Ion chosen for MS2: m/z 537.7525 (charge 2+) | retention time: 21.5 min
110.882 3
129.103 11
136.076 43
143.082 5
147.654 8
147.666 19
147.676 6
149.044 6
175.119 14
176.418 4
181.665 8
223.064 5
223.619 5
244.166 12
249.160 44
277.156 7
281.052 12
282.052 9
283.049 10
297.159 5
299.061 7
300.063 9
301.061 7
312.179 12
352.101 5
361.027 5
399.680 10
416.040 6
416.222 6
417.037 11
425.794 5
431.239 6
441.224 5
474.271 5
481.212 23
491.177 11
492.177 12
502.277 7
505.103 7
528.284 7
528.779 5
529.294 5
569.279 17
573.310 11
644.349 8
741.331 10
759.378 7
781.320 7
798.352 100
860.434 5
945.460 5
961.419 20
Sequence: LYGGDQEHR (high)
Mods: none; Theoretical neutral mass: 1073.4890 Da; Mass error: +1.3 ppm; Explained intensity: 52%; Bond coverage: 7 of 8; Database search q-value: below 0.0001; Measured neutral mass: 1073.490 Da
Fragment assignments: 136.076 = imm. Y; 175.119 = y1; 249.160 = a2; 277.156 = b2; 312.179 = y2; 399.680 = y7++; 441.224 = y3; 481.212 = y8++; 569.279 = y4; 741.331 = y6; 781.320 = y7-NH3; 798.352 = y7; 961.419 = y8

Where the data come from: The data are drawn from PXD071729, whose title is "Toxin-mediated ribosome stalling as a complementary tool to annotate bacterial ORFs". organism=Mycobacterium tuberculosis H37Rv. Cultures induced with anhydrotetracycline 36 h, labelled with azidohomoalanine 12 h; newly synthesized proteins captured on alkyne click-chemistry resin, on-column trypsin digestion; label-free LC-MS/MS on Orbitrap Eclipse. The digestion used trypsin. Mass spectrometer: Orbitrap Eclipse.